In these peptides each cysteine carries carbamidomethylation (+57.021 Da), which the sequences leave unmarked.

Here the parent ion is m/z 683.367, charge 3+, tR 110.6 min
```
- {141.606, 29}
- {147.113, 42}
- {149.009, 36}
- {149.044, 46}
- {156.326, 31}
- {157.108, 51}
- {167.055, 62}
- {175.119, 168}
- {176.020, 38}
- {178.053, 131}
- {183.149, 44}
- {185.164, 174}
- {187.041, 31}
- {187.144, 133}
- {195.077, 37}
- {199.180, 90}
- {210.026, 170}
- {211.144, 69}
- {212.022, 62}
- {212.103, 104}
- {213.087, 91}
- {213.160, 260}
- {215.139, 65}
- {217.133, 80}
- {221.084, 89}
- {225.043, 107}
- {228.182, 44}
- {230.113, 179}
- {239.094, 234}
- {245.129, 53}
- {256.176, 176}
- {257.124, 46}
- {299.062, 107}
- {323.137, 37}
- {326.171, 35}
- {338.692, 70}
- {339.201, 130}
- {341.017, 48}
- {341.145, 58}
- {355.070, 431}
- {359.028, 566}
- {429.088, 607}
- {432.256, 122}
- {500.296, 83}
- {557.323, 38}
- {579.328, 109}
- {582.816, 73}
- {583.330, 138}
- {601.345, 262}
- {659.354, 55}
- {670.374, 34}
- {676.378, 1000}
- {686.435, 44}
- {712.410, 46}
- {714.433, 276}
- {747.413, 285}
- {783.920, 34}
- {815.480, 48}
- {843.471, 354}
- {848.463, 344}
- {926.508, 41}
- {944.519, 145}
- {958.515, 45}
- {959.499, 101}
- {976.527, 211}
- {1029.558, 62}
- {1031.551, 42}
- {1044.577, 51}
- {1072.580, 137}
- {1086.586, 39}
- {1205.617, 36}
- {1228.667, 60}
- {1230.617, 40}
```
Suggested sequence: RVPFTLETQQTAPFSAVR
Estimated probability: 99%
Calculated monoisotopic mass: 2047.0851 Da | Explained intensity: 54% | Bonds covered: 13 of 17 | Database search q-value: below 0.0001 | Observed mass: 2047.079 Da | Order taken from the database: R1-V2, P3-F4, S15-V17
Fragment ions:
157.108  y1-18
175.119  y1
187.144  TL-28 internal
212.103  TQ-18 internal
215.139  TL internal
217.133  PF-28 internal
228.182  a2
230.113  TQ internal
245.129  PF internal
256.176  b2
257.124  QQ internal
338.692  y6^2
432.256  y4
500.296  b4
579.328  y5
583.330  b5-18
601.345  b5
659.354  y6-17
676.378  y6
686.435  a6
714.433  b6
747.413  y7
815.480  a7
843.471  b7
848.463  y8
926.508  b8-18
944.519  b8
958.515  y9-18
959.499  y9-17
976.527  y9
1044.577  a9
1072.580  b9
1205.617  y11

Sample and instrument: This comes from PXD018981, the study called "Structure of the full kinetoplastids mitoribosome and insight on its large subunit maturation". The study's record names Leishmania tarentolae and Trypanosoma cruzi cruzi. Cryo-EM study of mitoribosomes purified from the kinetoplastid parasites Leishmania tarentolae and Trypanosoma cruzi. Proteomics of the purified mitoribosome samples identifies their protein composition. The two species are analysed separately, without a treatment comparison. The peptides result from digestion with trypsin. The measurements used Q Exactive as the mass spectrometer and HCD for fragmentation.